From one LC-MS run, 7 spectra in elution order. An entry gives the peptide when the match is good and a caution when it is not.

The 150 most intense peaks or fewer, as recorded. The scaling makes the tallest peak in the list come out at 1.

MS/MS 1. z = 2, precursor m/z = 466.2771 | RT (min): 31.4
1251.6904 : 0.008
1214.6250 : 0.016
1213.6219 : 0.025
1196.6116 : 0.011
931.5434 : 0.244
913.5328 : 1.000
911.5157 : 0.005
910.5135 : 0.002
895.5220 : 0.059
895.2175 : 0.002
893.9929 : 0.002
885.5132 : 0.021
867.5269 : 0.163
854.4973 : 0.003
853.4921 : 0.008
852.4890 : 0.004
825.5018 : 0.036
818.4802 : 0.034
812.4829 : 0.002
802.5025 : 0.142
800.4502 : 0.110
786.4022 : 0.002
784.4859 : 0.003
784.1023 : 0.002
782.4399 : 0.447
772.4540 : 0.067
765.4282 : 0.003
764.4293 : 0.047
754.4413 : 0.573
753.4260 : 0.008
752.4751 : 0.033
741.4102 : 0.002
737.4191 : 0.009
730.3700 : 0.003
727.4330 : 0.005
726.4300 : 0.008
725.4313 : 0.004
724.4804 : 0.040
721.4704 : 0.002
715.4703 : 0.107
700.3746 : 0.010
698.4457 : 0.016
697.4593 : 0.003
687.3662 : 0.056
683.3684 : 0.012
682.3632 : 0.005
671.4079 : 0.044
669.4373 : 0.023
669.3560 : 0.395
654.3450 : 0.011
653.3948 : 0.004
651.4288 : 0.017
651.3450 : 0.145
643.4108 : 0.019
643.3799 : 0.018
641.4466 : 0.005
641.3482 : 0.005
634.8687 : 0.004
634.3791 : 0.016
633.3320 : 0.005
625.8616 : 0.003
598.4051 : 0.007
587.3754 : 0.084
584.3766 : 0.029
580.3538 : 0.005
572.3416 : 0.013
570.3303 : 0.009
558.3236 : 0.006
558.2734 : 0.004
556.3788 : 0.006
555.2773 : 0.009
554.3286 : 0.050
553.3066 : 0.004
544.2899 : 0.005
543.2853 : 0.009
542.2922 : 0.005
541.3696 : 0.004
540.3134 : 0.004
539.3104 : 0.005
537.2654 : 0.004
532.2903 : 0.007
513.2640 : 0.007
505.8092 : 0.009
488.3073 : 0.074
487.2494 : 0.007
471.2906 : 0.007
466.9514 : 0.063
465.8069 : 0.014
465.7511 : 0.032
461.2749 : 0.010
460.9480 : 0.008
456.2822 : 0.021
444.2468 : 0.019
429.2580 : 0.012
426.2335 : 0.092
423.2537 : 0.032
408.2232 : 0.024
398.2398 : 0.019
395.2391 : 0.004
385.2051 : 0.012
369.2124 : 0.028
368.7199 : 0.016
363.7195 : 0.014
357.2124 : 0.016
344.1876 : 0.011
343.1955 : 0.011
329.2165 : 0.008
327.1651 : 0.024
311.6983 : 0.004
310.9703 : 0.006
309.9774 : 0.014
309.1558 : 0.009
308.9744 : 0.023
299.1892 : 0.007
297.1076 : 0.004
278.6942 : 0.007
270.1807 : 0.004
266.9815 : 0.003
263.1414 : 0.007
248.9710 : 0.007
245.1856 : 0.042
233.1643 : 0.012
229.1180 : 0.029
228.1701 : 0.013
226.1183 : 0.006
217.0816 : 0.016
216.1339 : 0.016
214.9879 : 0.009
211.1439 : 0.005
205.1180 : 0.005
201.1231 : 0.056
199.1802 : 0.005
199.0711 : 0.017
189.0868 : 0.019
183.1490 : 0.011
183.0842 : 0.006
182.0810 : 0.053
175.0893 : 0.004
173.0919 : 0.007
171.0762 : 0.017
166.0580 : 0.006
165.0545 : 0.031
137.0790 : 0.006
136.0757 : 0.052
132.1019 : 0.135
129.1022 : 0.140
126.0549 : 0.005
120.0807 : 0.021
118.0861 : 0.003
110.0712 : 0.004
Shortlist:
1. ESKVKDIL, 99%
Molecular formula: C41H74N10O14
Calculated mass: 930.5386 Da
Share of listed intensity explained: 39%
Order not shown by the fragments: none
Explained peaks: y1 = 132.1019; a2 = 189.0868; b2-H2O = 199.0711; b2 = 217.0816; y2 = 245.1856; b3-H2O = 327.1651; int VKD = 343.1955; b6++ = 344.1876; int KDI = 357.2124; b4-H2O = 426.2335; b4 = 444.2468; int VKDI = 456.2822; int KVKD = 471.2906; y4 = 488.3073; b5-H2O = 554.3286; b5 = 572.3416; y5 = 587.3754; b6-H2O = 669.3560; b6 = 687.3662; y6-H2O = 697.4593; y6-NH3 = 698.4457; y6 = 715.4703; a7 = 772.4540; b7-H2O = 782.4399; y7-H2O = 784.4859; b7 = 800.4502; y7 = 802.5025; parent = 931.5434

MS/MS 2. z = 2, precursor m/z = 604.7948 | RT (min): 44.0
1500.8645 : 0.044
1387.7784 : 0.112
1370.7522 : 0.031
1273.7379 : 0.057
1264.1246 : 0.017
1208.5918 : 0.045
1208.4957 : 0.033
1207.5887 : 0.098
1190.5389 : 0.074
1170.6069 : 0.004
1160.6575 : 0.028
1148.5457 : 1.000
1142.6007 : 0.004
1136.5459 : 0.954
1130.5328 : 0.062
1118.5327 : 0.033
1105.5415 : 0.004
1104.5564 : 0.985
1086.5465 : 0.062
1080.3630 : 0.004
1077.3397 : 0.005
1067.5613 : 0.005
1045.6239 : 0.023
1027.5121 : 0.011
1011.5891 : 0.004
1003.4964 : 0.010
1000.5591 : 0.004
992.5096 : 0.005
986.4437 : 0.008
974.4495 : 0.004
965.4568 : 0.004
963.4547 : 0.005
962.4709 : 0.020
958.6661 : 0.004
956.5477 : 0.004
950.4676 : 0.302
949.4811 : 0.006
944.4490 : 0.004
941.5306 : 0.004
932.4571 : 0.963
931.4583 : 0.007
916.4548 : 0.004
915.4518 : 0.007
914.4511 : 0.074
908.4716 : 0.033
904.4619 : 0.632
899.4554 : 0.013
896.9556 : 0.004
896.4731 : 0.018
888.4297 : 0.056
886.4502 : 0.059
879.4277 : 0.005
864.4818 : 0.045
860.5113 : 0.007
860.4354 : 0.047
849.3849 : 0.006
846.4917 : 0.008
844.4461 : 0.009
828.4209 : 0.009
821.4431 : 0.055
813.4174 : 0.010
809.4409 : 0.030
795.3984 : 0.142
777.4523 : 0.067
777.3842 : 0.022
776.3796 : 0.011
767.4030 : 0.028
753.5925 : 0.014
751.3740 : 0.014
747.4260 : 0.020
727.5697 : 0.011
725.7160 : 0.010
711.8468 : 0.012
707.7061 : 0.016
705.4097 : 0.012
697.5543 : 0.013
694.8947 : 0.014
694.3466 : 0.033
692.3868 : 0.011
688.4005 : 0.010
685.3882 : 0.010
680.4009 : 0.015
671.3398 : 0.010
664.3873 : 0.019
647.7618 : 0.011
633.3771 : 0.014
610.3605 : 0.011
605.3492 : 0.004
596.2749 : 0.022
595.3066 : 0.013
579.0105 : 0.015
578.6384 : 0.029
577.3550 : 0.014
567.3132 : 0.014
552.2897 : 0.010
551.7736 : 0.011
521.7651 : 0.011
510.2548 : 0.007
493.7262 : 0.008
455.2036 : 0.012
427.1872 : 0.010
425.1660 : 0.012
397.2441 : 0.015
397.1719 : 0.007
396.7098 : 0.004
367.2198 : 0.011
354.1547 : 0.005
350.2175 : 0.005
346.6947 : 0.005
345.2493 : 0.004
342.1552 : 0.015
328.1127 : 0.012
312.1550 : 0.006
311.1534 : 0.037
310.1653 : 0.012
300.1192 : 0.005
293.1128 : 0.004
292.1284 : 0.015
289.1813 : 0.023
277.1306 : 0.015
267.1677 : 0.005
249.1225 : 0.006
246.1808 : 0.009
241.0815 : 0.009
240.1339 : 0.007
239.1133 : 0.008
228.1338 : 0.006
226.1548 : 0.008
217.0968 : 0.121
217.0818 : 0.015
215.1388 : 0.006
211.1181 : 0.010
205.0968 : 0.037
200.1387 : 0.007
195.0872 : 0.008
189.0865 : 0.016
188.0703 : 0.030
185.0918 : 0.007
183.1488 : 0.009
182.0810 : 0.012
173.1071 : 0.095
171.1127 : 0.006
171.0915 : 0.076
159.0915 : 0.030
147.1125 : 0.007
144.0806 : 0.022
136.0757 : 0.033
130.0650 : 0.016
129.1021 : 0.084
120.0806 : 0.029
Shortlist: no peptide assigned

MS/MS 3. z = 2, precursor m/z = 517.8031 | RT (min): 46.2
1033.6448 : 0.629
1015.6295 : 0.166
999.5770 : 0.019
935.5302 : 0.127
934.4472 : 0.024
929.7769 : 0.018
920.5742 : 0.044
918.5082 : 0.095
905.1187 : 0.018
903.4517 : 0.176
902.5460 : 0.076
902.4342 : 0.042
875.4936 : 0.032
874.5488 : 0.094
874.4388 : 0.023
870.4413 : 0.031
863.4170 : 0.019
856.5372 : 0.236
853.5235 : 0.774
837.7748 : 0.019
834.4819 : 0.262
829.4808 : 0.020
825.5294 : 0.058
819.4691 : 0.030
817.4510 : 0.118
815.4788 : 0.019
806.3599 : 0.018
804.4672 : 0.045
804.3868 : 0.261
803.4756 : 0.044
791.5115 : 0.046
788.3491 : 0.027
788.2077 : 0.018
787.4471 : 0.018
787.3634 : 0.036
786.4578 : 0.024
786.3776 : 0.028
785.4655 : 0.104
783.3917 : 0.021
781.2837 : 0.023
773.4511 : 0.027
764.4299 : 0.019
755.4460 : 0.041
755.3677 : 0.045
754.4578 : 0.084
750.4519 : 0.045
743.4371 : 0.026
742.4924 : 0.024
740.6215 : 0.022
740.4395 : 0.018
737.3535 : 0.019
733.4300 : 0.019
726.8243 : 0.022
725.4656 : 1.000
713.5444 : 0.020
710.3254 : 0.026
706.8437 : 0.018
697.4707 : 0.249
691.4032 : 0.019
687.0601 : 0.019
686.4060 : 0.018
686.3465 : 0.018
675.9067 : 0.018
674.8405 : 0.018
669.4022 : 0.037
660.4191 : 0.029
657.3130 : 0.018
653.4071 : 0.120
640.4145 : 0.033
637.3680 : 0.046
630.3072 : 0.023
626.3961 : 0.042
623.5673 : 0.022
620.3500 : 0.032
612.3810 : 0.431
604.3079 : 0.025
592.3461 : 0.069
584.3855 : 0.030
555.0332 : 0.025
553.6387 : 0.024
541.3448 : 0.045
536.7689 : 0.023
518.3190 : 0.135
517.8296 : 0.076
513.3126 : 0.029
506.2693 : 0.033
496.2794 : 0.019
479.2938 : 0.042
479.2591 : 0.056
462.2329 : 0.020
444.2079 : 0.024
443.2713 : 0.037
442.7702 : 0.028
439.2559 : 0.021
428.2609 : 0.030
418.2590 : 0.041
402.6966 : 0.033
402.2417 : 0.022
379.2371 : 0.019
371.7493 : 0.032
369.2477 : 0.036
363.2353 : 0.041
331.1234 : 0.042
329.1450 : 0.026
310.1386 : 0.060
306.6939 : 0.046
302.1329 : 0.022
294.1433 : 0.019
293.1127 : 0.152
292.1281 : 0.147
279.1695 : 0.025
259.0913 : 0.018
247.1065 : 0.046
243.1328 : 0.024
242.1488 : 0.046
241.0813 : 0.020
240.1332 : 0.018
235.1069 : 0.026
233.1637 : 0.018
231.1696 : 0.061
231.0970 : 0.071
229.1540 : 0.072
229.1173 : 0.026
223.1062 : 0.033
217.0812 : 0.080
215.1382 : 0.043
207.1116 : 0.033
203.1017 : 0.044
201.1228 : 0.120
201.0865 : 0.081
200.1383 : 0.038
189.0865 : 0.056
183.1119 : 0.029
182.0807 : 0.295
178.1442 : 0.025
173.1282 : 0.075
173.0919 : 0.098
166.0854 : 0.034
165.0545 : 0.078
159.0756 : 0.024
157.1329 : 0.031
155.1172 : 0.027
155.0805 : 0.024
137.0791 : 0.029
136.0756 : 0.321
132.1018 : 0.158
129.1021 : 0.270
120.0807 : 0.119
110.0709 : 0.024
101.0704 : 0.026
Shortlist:
1. VTARIALQY, 95%
Molecular formula: C47H79N13O13
Calculated mass: 1033.5920 Da
Share of listed intensity explained: 44%
Order not shown by the fragments: A3-R4
Explained peaks: Imm-Q = 101.0704; Imm-Y = 136.0756; Imm-Y isotope = 137.0791; int TA-H2O = 155.0805; int TA = 173.0919; a2 = 173.1282; y1 = 182.0807; b2-H2O = 183.1119; b2 = 201.1228; int LQ = 242.1488; y2-H2O = 292.1281; y2-NH3 = 293.1127; b6++ = 306.6939; y2 = 310.1386; b7++ = 363.2353; b8-H2O++ = 418.2590; b4 = 428.2609; b5 = 541.3448; a6 = 584.3855; b6 = 612.3810; a7 = 697.4707; b7 = 725.4656; y7-NH3 = 817.4510; a8 = 825.5294; y7 = 834.4819; b8 = 853.5235; y8-NH3 = 918.5082; y8 = 935.5302
Probably mixed in: SENLLGKQF/2 at m/z 518.28, with y1 = 166.0854; b2 = 217.0812; y2 = 294.1433; b3 = 331.1234; b4 = 444.2079; y4 = 479.2591; y5 = 592.3461; y7 = 819.4691

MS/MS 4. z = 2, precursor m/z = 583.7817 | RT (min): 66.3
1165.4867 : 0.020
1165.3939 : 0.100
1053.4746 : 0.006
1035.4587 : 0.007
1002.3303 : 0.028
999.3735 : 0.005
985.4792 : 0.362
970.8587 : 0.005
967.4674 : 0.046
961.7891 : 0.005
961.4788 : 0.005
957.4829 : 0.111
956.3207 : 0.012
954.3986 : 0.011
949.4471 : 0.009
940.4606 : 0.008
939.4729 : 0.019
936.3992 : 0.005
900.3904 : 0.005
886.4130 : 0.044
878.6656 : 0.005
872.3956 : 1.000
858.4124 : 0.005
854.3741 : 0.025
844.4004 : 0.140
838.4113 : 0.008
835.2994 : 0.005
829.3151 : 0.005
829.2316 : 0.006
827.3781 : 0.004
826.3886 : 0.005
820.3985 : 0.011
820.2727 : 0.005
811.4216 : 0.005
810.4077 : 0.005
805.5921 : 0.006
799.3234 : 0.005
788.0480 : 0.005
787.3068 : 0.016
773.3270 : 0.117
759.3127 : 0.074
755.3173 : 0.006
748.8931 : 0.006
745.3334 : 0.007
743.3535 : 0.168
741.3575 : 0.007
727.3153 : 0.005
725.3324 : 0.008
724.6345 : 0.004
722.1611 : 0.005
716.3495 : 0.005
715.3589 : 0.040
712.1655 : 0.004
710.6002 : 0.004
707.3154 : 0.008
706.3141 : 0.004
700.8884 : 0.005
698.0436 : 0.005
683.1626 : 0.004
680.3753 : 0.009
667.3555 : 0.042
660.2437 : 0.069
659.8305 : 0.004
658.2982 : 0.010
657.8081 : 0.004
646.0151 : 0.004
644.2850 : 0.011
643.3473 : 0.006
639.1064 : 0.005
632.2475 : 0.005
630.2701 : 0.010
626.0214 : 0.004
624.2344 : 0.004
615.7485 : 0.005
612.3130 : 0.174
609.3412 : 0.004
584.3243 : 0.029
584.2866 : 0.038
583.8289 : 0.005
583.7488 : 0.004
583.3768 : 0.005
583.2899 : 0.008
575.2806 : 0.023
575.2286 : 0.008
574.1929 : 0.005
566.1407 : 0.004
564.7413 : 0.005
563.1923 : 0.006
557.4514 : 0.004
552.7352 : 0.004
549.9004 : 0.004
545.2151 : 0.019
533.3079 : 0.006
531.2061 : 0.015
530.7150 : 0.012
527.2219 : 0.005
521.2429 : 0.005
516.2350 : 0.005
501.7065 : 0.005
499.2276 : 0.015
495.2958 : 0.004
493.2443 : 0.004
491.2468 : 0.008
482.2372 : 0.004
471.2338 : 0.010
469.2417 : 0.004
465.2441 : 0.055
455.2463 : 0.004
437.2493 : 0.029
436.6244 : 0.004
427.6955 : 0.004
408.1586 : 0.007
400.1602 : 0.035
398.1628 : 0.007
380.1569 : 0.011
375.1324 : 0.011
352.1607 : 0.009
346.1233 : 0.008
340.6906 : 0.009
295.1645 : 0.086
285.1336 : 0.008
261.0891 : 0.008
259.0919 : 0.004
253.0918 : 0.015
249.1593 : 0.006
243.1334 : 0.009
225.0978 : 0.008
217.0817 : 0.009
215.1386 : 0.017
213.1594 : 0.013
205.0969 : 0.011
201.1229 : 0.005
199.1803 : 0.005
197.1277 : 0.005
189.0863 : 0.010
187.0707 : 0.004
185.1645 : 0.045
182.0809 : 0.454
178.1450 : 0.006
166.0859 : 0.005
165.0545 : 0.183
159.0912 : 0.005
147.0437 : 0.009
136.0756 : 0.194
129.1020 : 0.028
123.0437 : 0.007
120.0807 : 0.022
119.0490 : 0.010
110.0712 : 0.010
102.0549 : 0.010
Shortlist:
1. LVDHFMELY, 95%
Molecular formula: C55H79N11O15S
Calculated mass: 1165.5478 Da
Share of listed intensity explained: 68%
Order not shown by the fragments: D3-H4
Explained peaks: Imm-E = 102.0549; Imm-H = 110.0712; Imm-F = 120.0807; Imm-Y = 136.0756; y1 = 182.0809; a2 = 185.1645; b2 = 213.1594; int EL-CO = 215.1386; int DH-CO = 225.0978; int EL = 243.1334; int DH = 253.0918; int ME = 261.0891; int HF = 285.1336; y2 = 295.1645; int VDH = 352.1607; int DHF = 400.1602; int FME = 408.1586; b7-H2O++ = 427.6955; a4 = 437.2493; b4 = 465.2441; b8++ = 493.2443; int VDHF = 499.2276; int FMEL = 521.2429; int HFME = 545.2151; b5 = 612.3130; a6 = 715.3589; b6 = 743.3535; a7 = 844.4004; b7 = 872.3956; y7-H2O = 936.3992; y7 = 954.3986; a8 = 957.4829; b8-H2O = 967.4674; b8 = 985.4792; y8-H2O = 1035.4587; y8 = 1053.4746

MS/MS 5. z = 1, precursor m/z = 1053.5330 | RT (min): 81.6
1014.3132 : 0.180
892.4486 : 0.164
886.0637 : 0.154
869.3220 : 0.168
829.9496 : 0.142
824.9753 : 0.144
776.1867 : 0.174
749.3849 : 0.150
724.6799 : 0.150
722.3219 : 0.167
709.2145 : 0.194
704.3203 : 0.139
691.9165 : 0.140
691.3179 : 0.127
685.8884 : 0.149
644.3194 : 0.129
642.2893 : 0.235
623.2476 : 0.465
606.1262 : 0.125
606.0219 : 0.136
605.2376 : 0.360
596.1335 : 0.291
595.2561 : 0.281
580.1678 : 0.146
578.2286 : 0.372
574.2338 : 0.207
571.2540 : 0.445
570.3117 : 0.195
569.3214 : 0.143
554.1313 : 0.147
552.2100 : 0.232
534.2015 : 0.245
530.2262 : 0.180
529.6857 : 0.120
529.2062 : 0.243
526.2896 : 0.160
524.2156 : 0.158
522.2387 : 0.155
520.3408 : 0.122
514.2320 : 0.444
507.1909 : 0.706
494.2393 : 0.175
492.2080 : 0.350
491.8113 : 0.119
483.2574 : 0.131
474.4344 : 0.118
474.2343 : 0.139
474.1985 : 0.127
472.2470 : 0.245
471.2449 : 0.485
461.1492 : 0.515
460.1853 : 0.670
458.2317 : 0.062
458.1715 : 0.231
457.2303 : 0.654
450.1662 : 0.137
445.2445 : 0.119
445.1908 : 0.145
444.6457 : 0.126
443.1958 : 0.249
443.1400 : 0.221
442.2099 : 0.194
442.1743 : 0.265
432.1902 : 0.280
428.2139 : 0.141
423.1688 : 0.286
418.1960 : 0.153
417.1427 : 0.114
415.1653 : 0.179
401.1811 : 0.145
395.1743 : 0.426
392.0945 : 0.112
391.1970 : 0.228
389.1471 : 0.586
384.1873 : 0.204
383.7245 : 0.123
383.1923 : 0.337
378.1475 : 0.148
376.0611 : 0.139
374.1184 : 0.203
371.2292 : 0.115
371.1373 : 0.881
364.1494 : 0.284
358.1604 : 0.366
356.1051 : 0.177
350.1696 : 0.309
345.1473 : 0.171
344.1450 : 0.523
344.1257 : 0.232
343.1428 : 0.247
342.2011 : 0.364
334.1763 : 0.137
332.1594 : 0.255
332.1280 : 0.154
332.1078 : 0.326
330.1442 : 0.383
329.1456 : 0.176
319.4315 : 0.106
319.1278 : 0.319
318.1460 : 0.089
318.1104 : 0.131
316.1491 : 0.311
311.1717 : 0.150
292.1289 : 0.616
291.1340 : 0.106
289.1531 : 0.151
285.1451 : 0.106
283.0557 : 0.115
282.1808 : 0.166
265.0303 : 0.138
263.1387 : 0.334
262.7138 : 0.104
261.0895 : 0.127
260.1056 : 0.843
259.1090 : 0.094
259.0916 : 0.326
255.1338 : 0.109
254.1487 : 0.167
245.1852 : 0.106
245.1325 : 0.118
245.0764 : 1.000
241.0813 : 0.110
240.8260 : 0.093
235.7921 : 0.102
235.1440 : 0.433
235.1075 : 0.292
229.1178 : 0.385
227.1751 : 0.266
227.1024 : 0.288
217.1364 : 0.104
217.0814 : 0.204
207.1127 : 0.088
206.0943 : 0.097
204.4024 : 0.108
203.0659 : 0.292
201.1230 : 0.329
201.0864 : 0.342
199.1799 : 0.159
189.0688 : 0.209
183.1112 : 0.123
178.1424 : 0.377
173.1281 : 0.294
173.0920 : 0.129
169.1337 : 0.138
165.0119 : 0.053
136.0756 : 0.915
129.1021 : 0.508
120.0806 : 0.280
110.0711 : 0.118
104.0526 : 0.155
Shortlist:
1. AEMGAYVSLL, 90%
Molecular formula: C47H76N10O15S
Calculated mass: 1052.5212 Da
Share of listed intensity explained: 14%
Order not shown by the fragments: A1-E2
Explained peaks: Imm-M = 104.0526; Imm-Y = 136.0756; a2 = 173.0920; b2 = 201.0864; y2-H2O = 227.1751; y2 = 245.1852; b3 = 332.1280; b4 = 389.1471; a5 = 432.1902; b5-H2O = 442.1743; b5 = 460.1853; a6 = 595.2561; b6-H2O = 605.2376; b6 = 623.2476; b7 = 722.3219

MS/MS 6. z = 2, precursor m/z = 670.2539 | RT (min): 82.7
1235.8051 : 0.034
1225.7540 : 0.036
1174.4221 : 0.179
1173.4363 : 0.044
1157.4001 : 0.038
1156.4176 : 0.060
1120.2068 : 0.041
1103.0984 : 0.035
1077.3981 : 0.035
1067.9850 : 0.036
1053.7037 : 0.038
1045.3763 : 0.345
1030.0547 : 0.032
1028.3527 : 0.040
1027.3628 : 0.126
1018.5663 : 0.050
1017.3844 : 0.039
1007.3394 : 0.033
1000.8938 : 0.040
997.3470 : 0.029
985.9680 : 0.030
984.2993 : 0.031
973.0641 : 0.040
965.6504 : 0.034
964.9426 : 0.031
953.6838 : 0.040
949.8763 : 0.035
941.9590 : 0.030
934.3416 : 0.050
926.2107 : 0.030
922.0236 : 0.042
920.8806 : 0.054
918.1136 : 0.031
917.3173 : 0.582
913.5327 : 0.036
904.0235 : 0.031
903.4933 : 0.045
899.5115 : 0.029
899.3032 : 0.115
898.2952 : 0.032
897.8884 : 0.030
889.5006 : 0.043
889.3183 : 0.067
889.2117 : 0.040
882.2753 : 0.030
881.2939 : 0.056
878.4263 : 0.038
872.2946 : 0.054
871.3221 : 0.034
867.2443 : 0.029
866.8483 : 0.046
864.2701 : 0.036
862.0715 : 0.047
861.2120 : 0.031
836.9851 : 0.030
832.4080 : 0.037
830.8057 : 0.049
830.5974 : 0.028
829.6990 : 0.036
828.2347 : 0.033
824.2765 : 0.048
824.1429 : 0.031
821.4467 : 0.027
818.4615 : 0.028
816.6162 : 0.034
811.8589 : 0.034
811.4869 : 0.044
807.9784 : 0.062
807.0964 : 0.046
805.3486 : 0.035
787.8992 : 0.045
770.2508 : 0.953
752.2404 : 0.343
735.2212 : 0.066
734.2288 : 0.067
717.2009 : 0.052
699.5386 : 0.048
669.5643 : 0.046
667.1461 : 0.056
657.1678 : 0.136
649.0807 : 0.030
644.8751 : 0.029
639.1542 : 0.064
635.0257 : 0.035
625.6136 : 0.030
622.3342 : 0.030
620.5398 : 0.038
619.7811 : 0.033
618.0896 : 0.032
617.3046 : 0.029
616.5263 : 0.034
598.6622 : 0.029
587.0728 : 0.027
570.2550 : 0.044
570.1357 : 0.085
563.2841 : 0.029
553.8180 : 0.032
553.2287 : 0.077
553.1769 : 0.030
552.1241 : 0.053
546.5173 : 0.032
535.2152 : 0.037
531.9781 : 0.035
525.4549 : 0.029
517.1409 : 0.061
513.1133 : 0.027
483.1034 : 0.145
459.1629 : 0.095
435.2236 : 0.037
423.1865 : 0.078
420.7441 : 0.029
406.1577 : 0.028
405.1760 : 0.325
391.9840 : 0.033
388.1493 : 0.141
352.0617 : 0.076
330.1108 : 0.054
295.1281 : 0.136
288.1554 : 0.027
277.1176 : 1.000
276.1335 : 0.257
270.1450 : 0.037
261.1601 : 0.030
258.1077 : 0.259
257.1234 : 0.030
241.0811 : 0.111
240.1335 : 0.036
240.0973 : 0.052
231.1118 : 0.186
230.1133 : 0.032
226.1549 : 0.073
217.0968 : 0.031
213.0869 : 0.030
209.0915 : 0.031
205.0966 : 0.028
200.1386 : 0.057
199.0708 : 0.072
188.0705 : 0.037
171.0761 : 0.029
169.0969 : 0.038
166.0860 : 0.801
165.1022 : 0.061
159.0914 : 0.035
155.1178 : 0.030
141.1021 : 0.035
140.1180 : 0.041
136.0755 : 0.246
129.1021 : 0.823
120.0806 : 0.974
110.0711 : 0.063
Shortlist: no peptide assigned

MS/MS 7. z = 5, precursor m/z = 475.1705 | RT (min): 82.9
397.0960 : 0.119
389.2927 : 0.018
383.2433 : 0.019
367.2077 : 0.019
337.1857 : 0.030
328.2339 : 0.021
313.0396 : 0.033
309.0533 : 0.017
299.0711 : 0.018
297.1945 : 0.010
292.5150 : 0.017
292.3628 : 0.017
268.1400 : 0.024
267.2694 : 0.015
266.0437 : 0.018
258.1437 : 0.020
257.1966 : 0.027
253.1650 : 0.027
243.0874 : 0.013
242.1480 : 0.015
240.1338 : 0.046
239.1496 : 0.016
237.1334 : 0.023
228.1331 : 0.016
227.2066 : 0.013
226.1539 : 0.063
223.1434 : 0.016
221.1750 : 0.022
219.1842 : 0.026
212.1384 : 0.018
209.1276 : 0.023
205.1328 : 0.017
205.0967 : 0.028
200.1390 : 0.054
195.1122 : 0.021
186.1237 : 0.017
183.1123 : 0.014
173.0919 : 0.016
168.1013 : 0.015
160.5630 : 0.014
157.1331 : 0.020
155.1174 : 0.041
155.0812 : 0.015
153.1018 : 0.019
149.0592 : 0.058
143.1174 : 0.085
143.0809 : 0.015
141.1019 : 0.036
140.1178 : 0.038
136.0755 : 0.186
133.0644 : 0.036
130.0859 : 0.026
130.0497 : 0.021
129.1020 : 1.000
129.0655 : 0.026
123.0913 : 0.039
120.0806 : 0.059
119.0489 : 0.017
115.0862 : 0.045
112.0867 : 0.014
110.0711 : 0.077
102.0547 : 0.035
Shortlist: unidentified

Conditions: Source species: Homo sapiens. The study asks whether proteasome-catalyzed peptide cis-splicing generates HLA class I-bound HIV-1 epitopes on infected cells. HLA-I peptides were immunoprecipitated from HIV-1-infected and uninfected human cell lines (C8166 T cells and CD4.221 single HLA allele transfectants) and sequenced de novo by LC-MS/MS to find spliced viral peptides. Cells lysed, HLA-I complexes immunoprecipitated with W6/32, peptides acid-eluted, RP-HPLC fractionated (odd/even pools without beta2-microglobulin), label-free LC-MS/MS on Orbitrap Fusion Lumos with de novo sequencing. Recorded for this sample: strain: C8166; material: T cell line cells; treatment: uninfected; extract: HLA class I-bound peptides (W6/32 immunoprecipitation). No protease was added before measurement. MS used: Orbitrap Fusion Lumos.